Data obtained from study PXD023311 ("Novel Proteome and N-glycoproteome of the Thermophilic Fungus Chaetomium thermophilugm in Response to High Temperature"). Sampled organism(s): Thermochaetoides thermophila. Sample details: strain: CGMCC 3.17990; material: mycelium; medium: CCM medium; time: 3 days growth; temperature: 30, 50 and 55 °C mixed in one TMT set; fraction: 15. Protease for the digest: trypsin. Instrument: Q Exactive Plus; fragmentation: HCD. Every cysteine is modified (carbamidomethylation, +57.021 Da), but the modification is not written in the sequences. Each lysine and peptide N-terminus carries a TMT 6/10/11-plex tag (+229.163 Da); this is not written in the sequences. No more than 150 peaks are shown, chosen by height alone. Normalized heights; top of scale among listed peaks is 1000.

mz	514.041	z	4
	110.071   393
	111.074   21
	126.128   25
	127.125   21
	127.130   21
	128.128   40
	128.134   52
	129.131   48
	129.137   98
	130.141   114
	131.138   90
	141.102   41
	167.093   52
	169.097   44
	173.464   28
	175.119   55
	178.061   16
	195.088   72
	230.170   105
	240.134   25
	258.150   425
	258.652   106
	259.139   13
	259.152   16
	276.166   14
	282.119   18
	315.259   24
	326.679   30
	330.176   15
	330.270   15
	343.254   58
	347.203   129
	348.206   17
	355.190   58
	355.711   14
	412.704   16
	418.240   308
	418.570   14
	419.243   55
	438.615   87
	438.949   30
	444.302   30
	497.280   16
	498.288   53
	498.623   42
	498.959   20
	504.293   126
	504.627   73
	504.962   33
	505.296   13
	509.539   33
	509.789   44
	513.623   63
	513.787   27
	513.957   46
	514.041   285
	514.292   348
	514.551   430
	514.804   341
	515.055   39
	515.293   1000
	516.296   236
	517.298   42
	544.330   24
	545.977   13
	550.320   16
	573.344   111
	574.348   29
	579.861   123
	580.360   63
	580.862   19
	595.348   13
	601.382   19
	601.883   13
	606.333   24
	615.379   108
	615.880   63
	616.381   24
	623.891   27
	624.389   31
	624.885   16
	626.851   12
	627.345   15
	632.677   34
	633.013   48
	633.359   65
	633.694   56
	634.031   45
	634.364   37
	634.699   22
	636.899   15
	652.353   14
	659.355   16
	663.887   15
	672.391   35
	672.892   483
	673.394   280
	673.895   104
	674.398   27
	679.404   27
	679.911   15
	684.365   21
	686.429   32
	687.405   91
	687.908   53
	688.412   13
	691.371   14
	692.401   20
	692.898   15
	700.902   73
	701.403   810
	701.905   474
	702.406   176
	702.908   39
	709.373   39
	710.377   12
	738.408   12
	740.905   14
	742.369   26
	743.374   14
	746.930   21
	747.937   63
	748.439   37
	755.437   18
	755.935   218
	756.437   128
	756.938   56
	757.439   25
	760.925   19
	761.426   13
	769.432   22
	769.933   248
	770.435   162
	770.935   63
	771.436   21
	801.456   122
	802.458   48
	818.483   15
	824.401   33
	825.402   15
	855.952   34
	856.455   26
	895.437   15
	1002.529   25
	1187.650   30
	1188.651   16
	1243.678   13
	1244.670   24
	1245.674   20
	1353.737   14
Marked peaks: 175.119 y1 +R; 276.166 y2 +T; 347.203 y3 +A; 418.240 y4 +A; 258.150 y5^2 +P; 652.353 y6 +H; 326.679 y6^2; 709.373 y7 +G; 355.190 y7^2; 824.401 y8 +N[Deamidated]; 412.704 y8^2; 895.437 y9 +A; 626.851 y10^2 +K; 684.365 y11^2 +D; 740.905 y12^2 +L; 855.952 y14^2 +TE; 343.254 b1 +I; 444.302 b2 +T; 573.344 b3 +E; 686.429 b4 +L; 801.456 b5 +D; 579.861 b6^2 +K; 615.379 b7^2 +A; 672.892 b8^2 +N[Deamidated]; 701.403 b9^2 +G; 769.933 b10^2 +H; 545.977 b11^3 +P; 259.139 y2-NH3; 330.176 y3-NH3; 497.280 y5-H2O; 663.887 b8-H2O^2; 692.401 b9-H2O^2; 760.925 b10-H2O^2; 315.259 a1; 509.539 parent-H2O^4; 509.789 parent-NH3^4; 514.041 parent^4; 141.102 int PA-CO; 167.093 int GH-CO; 169.097 int PA; 195.088 int GH; 240.134 int PAA; 544.330 int DKA; 659.355 int DKAN[Deamidated]; 110.071 imm H; 230.170 intact tag; 126.128 reporter ion; 127.125 reporter ion; 127.130 reporter ion; 128.128 reporter ion; 128.134 reporter ion; 129.131 reporter ion; 129.137 reporter ion; 130.141 reporter ion; 131.138 reporter ion; 111.074 imm H 13C; 258.652 y5^2 13C; 259.152 y5^2 13C2; 348.206 y3 13C; 419.243 y4 13C; 514.292 parent^4 13C; 574.348 b3 13C; 580.360 b6^2 13C; 580.862 b6^2 13C2; 615.880 b7^2 13C; 616.381 b7^2 13C2; 673.394 b8^2 13C; 673.895 b8^2 13C2; 674.398 b8^2 13C3; 692.898 b9-H2O^2 13C; 701.905 b9^2 13C; 702.406 b9^2 13C2; 702.908 b9^2 13C3; 710.377 y7 13C; 761.426 b10-H2O^2 13C; 770.435 b10^2 13C; 770.935 b10^2 13C2; 771.436 b10^2 13C3; 802.458 b5 13C; 825.402 y8 13C; 856.455 y14^2 13C
What it could be:
- ITELDKAN[Deamidated]GHPAATR [99%]
Chemical formula: C83[13C]8H151N23[15N]2O28 | Theoretical neutral mass: 2052.1369 Da | Matched intensity: 62% | Bonds covered: 14 of 14 | Taxon: Chaetomium thermophilum